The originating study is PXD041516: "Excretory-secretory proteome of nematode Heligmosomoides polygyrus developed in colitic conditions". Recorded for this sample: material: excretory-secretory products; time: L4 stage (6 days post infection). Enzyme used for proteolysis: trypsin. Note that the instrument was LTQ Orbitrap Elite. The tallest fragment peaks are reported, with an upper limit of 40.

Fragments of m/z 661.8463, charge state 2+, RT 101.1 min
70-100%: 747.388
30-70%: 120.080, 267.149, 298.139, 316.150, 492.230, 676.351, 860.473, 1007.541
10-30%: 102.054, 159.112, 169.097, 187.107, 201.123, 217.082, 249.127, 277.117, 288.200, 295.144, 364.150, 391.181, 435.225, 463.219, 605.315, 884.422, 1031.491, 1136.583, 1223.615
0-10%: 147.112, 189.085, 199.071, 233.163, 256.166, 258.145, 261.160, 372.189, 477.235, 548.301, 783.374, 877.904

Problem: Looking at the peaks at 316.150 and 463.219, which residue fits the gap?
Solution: Between the peaks lies a gap of 147.069, matching phenylalanine (F), for which the residue mass is 147.068.

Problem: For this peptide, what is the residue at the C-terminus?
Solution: Lysine (K).

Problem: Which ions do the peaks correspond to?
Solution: 102.054 is immonium E; 120.080 is immonium F; 147.112 is y1; 159.112 is a2; 169.097 is b2-H2O; 187.107 is b2; 189.085 is int(SE-CO); 199.071 is int(SE-H2O); 217.082 is int(SE); 233.163 is int(FI-CO); 256.166 is int(IAA); 258.145 is y2-H2O; 261.160 is int(FI); 277.117 is int(EF); 298.139 is b3-H2O; 316.150 is b3; 364.150 is int(SEF); 391.181 is y3; 435.225 is a4; 463.219 is b4; 477.235 is int(SEFI); 492.230 is y4; 605.315 is y5; 676.351 is y6; 747.388 is y7; 860.473 is y8; 1007.541 is y9; 1136.583 is y10; 1223.615 is y11

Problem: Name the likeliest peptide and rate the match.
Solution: VSEFIAAITDEK
Confidence: 99%
Other possibilities: none close